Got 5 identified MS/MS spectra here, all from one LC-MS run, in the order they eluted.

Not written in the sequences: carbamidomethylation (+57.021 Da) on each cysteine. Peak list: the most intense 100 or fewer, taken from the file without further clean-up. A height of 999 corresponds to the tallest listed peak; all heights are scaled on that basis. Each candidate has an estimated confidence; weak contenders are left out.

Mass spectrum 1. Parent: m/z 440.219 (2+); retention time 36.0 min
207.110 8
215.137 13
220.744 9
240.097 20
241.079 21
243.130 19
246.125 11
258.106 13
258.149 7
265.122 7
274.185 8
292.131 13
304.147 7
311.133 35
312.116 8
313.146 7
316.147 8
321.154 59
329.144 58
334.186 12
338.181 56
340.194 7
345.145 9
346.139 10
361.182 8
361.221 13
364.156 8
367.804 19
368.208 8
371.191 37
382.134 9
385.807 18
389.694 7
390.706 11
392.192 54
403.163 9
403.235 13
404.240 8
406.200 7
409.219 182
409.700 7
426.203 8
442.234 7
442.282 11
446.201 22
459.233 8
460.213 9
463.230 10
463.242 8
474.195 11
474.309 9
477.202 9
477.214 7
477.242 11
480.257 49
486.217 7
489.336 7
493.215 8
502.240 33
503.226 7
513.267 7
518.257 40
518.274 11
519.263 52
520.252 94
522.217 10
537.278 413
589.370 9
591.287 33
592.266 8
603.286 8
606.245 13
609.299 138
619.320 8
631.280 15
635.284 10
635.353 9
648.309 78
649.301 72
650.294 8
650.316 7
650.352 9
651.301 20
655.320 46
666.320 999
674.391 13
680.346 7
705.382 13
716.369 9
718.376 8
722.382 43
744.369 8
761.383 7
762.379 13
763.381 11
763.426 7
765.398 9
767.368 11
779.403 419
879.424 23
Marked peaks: 207.110 (b2-H2O), 274.185 (y2), 334.186 (a3), 403.235 (y3), 477.214 (b4), 518.257 (y4), 606.245 (b5), 655.320 (y5)
Proposed sequence: [Gln->pyro-Glu]-QIHDEVR (0.90)
Likely interfering peptide: VLEQAYR (2+), giving 338.181 (y2), 409.219 (y3), 537.278 (y4), 666.320 (y5), 779.403 (y6)

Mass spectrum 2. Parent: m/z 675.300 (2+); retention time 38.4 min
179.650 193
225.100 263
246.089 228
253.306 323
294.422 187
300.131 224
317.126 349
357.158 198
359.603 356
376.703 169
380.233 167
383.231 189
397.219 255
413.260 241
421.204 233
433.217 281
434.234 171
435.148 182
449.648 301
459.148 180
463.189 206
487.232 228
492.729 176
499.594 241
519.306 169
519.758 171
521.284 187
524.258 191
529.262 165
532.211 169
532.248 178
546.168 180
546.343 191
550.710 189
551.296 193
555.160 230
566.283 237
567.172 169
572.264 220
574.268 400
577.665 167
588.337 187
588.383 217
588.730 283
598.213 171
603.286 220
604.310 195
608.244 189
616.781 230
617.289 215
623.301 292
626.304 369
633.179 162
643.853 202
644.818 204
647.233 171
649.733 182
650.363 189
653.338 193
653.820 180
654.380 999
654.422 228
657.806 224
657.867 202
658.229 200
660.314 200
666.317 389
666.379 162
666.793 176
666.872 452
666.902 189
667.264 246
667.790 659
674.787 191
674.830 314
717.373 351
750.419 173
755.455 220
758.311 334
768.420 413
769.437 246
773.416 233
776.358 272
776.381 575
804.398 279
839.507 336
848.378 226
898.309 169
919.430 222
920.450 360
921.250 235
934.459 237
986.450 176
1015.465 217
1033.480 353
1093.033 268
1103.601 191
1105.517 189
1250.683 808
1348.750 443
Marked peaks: 246.089 (b2), 317.126 (b3), 588.337 (y5), 666.793 (precursor-NH3^2+), 717.373 (y6), 804.398 (y7), 919.430 (y8), 1015.465 (y9-H2O), 1033.480 (y9)
Proposed sequence: NMANDSEAELQK (0.90)

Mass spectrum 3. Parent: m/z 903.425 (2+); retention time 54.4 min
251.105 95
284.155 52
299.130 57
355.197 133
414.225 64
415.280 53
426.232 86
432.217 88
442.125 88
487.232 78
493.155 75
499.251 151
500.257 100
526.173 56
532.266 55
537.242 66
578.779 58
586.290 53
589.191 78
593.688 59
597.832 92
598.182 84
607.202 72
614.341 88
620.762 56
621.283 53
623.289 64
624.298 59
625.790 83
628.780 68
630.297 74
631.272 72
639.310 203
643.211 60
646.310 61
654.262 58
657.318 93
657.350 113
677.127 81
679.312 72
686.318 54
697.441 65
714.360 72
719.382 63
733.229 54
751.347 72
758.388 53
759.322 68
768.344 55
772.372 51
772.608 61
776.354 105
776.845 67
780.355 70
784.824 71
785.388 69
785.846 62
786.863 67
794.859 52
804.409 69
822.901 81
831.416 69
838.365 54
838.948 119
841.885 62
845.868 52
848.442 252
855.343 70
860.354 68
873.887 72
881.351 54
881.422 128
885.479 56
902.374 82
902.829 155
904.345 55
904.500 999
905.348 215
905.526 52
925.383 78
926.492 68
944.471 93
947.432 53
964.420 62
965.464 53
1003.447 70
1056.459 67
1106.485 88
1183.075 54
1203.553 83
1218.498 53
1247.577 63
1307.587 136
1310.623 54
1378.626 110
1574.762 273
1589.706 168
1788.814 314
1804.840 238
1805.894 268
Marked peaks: 499.251 (b6), 500.257 (b6 isotope), 586.290 (b7), 639.310 (b8-H2O), 657.318 (b8), 719.382 (y7), 785.846 (b17-NH3^2+), 831.416 (y8-NH3), 841.885 (b18-H2O^2+), 848.442 (y8), 1203.553 (y12-NH3), 1307.587 (y13), 1378.626 (y14), 1574.762 (y16)
Proposed sequence: SGSPVASADDAEAEKTALS (0.90)

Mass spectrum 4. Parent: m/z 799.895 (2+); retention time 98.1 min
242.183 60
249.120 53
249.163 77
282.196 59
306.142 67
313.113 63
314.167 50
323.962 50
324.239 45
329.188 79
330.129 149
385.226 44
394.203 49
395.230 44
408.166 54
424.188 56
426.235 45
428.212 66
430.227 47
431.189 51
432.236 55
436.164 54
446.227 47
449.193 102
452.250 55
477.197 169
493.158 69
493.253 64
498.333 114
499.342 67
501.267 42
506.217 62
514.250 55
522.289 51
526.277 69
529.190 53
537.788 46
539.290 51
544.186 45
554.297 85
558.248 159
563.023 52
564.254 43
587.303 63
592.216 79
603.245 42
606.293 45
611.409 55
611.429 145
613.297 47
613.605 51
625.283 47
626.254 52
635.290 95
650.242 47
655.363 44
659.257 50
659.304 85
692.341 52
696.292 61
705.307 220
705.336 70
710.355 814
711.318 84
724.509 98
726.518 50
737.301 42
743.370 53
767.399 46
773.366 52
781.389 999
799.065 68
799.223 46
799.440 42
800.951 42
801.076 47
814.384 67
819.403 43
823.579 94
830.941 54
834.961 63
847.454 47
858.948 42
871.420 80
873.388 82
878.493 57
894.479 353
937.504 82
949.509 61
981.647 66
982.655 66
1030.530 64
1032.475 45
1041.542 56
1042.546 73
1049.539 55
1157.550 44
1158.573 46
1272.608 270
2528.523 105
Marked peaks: 330.129 (internal VDD), 477.197 (internal VDDF), 526.277 (y4), 558.248 (b5), 613.297 (y5), 692.341 (y6-H2O), 705.307 (b6), 710.355 (y6), 781.389 (y7), 871.420 (b8-H2O), 894.479 (y8), 1041.542 (y9)
Proposed sequence: DIVDDFIAPSTFMK (0.90)

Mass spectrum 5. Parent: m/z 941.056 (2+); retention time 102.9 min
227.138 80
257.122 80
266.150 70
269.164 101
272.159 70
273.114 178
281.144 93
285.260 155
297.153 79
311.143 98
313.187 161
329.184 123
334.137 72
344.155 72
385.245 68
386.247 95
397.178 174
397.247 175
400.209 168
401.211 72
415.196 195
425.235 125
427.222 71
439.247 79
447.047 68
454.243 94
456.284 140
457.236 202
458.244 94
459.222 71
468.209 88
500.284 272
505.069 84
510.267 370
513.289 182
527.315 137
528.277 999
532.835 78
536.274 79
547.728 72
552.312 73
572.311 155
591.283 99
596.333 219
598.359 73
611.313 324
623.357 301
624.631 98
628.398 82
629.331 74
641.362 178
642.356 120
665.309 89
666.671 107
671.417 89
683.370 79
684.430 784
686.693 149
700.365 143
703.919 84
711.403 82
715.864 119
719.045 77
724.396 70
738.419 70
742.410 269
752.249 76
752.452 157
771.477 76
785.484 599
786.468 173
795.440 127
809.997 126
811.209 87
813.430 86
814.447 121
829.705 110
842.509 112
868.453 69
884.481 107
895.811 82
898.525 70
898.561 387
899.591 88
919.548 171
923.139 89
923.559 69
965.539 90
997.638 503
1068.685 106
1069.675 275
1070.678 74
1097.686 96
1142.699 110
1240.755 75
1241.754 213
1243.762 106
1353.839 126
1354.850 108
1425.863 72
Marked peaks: 272.159 (internal ALS), 313.187 (b4), 329.184 (internal ALSG), 385.245 (internal AVLT), 427.222 (internal TPLD), 456.284 (y4-H2O), 457.236 (b6), 500.284 (a7), 510.267 (b7-H2O), 528.277 (b7), 623.357 (b8-H2O), 641.362 (b8), 684.430 (y6), 724.396 (b9-H2O), 742.410 (b9), 785.484 (y7), 795.440 (b10-H2O), 884.481 (b11), 898.561 (y8), 965.539 (b12-H2O), 997.638 (y9), 1240.755 (y12), 1353.839 (y13), 1354.850 (y13 isotope)
Proposed sequence: GAALSGAITAAVLTPLDVIK (0.99)

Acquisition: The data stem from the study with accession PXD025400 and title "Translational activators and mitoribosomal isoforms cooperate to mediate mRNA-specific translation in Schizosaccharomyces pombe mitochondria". Derived from Schizosaccharomyces pombe 927. Anti-cMyc immunoprecipitation from mitochondria (Mg2+), short SDS-PAGE migration, Coomassie staining, in-gel trypsin digestion; nanoElute C18 Aurora column 100 min gradient, timsTOF Pro PASEF DDA, m/z 100-1700. Sample conditions: material: mitochondria; extract: anti-cMyc immunoprecipitate. The peptides come from proteins digested with trypsin. Which instrument? timsTOF Pro.